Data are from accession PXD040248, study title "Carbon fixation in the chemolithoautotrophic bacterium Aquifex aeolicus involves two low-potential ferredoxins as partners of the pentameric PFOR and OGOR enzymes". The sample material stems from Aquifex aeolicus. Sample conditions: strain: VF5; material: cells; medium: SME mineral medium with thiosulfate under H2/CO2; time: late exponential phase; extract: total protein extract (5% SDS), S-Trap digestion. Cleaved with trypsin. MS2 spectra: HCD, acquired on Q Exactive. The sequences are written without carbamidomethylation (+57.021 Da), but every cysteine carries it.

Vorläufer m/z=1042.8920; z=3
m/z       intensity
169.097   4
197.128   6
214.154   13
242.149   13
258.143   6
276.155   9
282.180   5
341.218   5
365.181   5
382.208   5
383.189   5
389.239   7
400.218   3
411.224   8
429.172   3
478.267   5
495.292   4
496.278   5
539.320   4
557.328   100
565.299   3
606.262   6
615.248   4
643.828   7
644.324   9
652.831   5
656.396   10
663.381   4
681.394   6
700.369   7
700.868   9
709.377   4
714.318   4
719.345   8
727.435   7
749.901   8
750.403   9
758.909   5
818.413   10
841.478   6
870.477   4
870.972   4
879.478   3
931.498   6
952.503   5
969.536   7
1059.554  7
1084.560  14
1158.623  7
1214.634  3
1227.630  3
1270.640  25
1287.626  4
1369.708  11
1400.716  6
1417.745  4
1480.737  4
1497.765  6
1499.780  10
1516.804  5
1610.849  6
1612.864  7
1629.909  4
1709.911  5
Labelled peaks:
276.155,y(2)+
389.239,y(3)+
557.328,y(5)+
656.396,y(6)+
727.435,y(7)+
841.478,y(8)+
969.536,y(9)+
1084.560,y(10)+
1270.640,y(11)+
1369.708,y(12)+
1497.765,y(13)+
1610.849,y(14)+
1709.911,y(15)+
1214.634,y(21)++
242.149,b(2)+
400.218,b(4)+
652.831,b(12)++
1417.745,b(13)+
709.377,b(13)++
1516.804,b(14)+
758.909,b(14)++
879.478,b(16)++
258.143,y(2)-H2O+
539.320,y(5)-H2O+
952.503,y(9)-NH3+
1480.737,y(13)-NH3+
382.208,b(4)-H2O+
383.189,b(4)-NH3+
495.292,b(5)-H2O+
496.278,b(5)-NH3+
681.394,b(7)-H2O+
1287.626,b(12)-NH3+
643.828,b(12)-H2O++
644.324,b(12)-NH3++
1400.716,b(13)-NH3+
700.369,b(13)-H2O++
700.868,b(13)-NH3++
749.901,b(14)-H2O++
1612.864,b(15)-NH3+
870.477,b(16)-H2O++
870.972,b(16)-NH3++
1227.630,b(22)-NH3++
214.154,a(2)+
169.097,int(PA)
197.128,int(VP)
282.180,int(PAI)
341.218,int(QIV)
411.224,int(PAIE)
429.172,int(DQNA)
606.262,int(PEHNQ)
719.345,int(PEHNQI)
750.403,b(14)-H2O++ M+1
Candidates, best first:
1) QLGTISVPEHNQIVIQVWDQNAVPAIEK: 99%
Modified residues: none
Calculated monoisotopic mass: 3125.6509 Da
Precursor error: +1.0 ppm
Bonds covered: 17 of 27
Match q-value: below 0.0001
From protein: Ribosome-recycling factor (frr, O66928)
Taxon: Aquifex aeolicus